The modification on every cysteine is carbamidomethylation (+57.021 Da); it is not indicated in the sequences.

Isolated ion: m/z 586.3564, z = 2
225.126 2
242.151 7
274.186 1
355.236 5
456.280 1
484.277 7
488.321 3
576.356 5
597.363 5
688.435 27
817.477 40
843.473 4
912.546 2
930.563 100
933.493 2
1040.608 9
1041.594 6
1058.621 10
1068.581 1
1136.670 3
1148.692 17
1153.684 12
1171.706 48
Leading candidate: LQLELSK(+86.04)VR, high, 90%
Formula: C52H94N14O16 | Calculated mass: 1170.6972 Da | Protein's organism: Mus musculus | Measured neutral mass: 1170.698 Da
Assignments:
274.186,y2 +VR
488.321,y3 +K(+86.04)
688.435,y5 +LS
817.477,y6 +E
930.563,y7 +L
1058.621,y8 +Q
242.151,b2 +LQ
355.236,b3 +L
484.277,b4 +E
597.363,b5 +L
912.546,y7-H2O
1040.608,y8-H2O
1041.594,y8-NH3
225.126,b2-NH3
456.280,a4
1171.706,prec

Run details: The material is from Mus musculus. Digestion was done with trypsin. Instrument of acquisition: timsTOF Pro. Processing: isotope clusters collapsed and converted to charge 1; other peaks left as measured.